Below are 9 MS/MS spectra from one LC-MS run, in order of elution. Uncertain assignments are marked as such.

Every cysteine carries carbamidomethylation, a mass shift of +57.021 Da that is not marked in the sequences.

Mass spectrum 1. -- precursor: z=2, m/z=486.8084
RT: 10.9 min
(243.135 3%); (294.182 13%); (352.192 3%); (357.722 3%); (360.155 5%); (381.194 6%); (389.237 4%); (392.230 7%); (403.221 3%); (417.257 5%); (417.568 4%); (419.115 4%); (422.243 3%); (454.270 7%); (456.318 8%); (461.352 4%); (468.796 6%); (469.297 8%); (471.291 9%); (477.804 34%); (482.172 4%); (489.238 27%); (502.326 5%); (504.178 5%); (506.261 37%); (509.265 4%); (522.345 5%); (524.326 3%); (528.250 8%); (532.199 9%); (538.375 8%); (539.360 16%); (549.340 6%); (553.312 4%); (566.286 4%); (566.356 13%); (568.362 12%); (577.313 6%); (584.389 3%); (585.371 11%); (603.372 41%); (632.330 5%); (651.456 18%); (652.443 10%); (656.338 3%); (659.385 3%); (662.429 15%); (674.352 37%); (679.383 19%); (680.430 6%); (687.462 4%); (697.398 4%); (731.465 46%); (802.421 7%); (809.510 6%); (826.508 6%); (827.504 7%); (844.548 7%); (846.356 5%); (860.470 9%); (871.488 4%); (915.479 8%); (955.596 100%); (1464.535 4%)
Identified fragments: y_6-NH3^2 357.722, y_3 389.237, b_4-NH3 454.270, int(IKTL) 456.318, b_4 471.291, parent-H2O^2 477.804, y_4 502.326, b_5-H2O 566.356, y_5-H2O 585.371, y_5 603.372, b_6-NH3 680.430, y_6 731.465, b_7 826.508, y_7 844.548
Match: QIKTLIEK (near certain, 99%)
Explained intensity: 28% | Cleavages seen: 6 of 7 | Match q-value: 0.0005 | Protein match: Clusterin (CLU, P10909) | Precursor neutral mass: 971.602 Da

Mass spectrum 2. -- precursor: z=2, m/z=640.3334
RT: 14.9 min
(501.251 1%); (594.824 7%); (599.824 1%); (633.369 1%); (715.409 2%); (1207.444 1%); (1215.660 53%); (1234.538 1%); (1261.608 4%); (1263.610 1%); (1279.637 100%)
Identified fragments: b_9-NH3^2 501.251, y_7 715.409
Match: M[+15.9949]NFRPGVLSSR (toss-up, 60%)
Precursor neutral mass: 1278.652 Da

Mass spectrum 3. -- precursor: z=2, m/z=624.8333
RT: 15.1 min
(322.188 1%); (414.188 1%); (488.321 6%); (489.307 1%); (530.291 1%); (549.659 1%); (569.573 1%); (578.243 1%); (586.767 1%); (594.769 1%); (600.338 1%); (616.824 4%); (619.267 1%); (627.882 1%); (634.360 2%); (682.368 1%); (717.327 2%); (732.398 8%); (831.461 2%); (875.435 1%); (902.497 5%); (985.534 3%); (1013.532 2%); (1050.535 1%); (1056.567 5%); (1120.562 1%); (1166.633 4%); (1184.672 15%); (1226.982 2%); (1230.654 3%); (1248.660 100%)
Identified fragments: y_4 488.321, y_6 732.398, y_7 831.461, y_8 902.497, y_9-CH4SO 985.534, y_10-CH4SO 1056.567, y_10 1120.562, parent 1248.660
Match: KAM[+15.9949]AVEDIISR (very likely, 90%)
Explained intensity: 71% | Cleavages seen: 5 of 10 | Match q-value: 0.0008 | Protein match: Complement component C8 alpha chain (C8A, P07357) | Precursor neutral mass: 1247.652 Da

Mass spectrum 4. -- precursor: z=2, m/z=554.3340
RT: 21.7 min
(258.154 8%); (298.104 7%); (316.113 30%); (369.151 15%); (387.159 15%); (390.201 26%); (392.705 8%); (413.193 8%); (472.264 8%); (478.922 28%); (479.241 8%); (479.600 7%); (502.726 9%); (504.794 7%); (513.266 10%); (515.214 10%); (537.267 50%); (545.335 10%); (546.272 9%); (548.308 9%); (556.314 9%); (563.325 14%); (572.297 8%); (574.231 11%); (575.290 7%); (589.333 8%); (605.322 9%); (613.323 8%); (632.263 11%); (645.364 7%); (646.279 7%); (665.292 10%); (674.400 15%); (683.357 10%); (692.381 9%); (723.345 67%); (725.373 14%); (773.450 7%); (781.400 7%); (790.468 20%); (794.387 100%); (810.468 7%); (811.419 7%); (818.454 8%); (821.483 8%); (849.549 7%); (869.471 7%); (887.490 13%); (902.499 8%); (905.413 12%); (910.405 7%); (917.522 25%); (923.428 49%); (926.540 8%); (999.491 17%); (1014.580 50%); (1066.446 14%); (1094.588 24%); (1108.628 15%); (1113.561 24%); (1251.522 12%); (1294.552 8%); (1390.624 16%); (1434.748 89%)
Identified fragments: none
Match: unidentified
Precursor neutral mass: 1106.653 Da

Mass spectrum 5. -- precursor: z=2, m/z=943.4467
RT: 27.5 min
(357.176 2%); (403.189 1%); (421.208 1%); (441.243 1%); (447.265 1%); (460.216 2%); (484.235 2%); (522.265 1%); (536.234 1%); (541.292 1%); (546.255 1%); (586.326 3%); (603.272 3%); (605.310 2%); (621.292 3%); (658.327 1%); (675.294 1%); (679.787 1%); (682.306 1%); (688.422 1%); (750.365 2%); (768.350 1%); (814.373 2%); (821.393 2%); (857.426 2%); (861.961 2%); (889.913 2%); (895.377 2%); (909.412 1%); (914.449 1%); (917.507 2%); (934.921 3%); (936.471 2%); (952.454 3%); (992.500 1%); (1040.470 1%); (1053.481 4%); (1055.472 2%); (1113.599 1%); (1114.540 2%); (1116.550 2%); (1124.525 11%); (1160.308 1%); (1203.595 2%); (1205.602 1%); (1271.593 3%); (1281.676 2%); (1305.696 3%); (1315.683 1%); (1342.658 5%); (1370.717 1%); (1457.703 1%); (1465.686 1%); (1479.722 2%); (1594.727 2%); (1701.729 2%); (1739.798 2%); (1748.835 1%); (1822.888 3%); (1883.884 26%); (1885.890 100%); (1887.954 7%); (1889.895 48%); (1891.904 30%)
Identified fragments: b_3 421.208, b_4 536.234, y_7 857.426, y_8 914.449, parent-NH3^2 934.921, y_10 1116.550, y_11 1203.595, y_13 1465.686, y_14 1594.727, b_15 1739.798, parent 1885.890
Match: YKEDFSTTGTAYFEVK (very likely, 90%)
Explained intensity: 36% | Cleavages seen: 8 of 15 | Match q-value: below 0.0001 | Protein match: Complement C5 (C5, P01031) | Precursor neutral mass: 1884.879 Da

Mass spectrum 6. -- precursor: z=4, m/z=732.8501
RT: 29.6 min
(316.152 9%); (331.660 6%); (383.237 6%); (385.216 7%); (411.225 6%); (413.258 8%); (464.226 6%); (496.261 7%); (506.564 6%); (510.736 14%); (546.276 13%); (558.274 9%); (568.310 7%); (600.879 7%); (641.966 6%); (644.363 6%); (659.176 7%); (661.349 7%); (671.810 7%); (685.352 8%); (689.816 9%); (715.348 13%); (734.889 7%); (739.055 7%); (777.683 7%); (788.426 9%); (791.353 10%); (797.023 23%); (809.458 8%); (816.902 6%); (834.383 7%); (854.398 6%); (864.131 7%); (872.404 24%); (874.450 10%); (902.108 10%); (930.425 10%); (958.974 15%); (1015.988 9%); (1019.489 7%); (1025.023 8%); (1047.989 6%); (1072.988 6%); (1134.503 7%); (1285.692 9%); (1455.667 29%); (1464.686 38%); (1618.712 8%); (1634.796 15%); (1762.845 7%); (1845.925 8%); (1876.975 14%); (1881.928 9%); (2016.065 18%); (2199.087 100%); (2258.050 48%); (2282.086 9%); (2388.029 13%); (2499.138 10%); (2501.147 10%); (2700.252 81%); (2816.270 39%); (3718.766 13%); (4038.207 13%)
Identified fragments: b_3 316.152, b_4-H2O 411.225, y_4 546.276, y_11^2 689.816, y_8 1019.489, y_9 1134.503, parent^2 1464.686, y_18 2258.050, y_22 2700.252
Match: IDSLLENDRQQTHMLDVMQDHFSR (very likely, 90%)
Explained intensity: 25% | Cleavages seen: 7 of 23 | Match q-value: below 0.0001 | Protein match: Clusterin (CLU, P10909) | Precursor neutral mass: 2927.371 Da

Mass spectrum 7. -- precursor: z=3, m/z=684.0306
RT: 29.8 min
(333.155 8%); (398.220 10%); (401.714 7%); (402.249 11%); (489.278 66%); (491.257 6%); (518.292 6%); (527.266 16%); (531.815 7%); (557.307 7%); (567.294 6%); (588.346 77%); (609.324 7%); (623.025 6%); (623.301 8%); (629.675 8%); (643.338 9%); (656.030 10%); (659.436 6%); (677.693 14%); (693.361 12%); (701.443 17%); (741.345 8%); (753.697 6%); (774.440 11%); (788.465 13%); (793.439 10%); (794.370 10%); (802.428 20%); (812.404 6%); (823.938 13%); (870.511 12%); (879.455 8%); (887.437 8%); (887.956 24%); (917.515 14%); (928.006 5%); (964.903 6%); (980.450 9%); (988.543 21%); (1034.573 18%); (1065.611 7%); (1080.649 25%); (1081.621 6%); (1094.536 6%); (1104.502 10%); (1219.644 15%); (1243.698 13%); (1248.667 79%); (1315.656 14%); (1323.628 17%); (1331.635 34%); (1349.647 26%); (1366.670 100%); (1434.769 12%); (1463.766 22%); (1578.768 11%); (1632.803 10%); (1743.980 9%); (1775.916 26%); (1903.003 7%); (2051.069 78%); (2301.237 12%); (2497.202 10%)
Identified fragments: int(LFH) 398.220, b_6^2 401.714, y_4 402.249, y_5 489.278, b_4 518.292, b_9^2 567.294, y_6 588.346, b_10-NH3^2 623.301, y_13^2 693.361, y_7 701.443, y_8 788.465, b_6 802.428, y_16-NH3^2 879.455, y_16^2 887.956, y_9 917.515, y_10 988.543, y_12 1248.667, b_11-H2O 1331.635, b_11 1349.647, y_17 1903.003
Match: FKELFHPYAESLVSGIGR (near certain, 99%)
Explained intensity: 43% | Cleavages seen: 12 of 17 | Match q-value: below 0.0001 | Protein match: Apolipoprotein A-V (APOA5, Q6Q788) | Precursor neutral mass: 2049.070 Da

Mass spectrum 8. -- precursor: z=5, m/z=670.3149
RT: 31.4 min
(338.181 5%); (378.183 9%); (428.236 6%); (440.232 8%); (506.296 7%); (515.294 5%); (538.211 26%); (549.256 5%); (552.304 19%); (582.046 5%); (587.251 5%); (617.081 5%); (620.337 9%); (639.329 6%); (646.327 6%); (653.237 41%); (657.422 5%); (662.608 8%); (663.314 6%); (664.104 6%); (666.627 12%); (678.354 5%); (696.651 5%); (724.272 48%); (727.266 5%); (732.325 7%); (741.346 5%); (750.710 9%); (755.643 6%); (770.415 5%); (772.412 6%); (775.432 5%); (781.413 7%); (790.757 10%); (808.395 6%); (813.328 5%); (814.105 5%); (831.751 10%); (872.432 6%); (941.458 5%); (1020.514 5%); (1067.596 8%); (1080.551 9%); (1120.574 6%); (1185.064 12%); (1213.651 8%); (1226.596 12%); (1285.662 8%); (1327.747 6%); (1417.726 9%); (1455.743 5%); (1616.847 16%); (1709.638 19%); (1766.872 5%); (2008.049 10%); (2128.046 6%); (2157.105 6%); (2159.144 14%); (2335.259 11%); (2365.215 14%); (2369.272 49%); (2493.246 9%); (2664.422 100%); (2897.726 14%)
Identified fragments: b_3 338.181, y_3 378.183, y_4 538.211, b_5 552.304, y_5 653.237, y_6 724.272, b_14^2 772.412, b_22^3 831.751, b_13-NH3 1455.743, b_22 2493.246
Match: SLHTLFGDKLCTVATLRETYGEMADCCAK (very likely, 90%)
Explained intensity: 25% | Cleavages seen: 8 of 28 | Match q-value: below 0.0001 | Protein match: Albumin (ALB, P02768) | Precursor neutral mass: 3346.538 Da

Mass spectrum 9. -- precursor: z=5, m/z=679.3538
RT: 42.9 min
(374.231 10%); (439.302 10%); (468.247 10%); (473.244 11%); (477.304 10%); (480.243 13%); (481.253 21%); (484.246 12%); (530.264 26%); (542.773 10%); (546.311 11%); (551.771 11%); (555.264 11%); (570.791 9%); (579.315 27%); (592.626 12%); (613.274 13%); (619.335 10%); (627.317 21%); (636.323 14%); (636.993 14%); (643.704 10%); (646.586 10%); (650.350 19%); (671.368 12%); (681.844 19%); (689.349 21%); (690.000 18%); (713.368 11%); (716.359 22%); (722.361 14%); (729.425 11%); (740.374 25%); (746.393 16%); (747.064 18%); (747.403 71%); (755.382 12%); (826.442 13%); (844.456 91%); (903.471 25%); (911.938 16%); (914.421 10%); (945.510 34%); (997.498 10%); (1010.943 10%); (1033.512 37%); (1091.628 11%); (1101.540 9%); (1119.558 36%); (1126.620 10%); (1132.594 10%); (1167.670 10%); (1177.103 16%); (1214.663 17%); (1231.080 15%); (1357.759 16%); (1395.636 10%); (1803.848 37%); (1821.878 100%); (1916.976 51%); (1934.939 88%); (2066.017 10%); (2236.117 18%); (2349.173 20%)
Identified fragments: b_4-H2O 468.247, y_4 480.243, int(PAVFD) 530.264, y_5 579.315, b_12-H2O^2 627.317, b_12^2 636.323, y_6 650.350, b_18^3 689.349, b_19^3 722.361, y_7 747.403, y_8-H2O 826.442, y_8 844.456, y_9 945.510, b_9-NH3 997.498, b_18^2 1033.512, b_16-H2O 1803.848, b_16 1821.878, b_17-H2O 1916.976, b_17 1934.939, b_18 2066.017, b_20 2236.117, b_21 2349.173
Match: ELKDDLKGDLSGHFEHLMVALVTPPAVFDAK (very likely, 90%)
Explained intensity: 56% | Cleavages seen: 13 of 30 | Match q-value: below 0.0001 | Protein match: Annexin A3 (ANXA3, P12429) | Precursor neutral mass: 3391.733 Da

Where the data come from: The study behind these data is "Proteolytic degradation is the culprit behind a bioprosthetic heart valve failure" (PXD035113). The analysed material came from Homo sapiens. The proteins were cleaved with trypsin. What were the spectra measured on? maXis.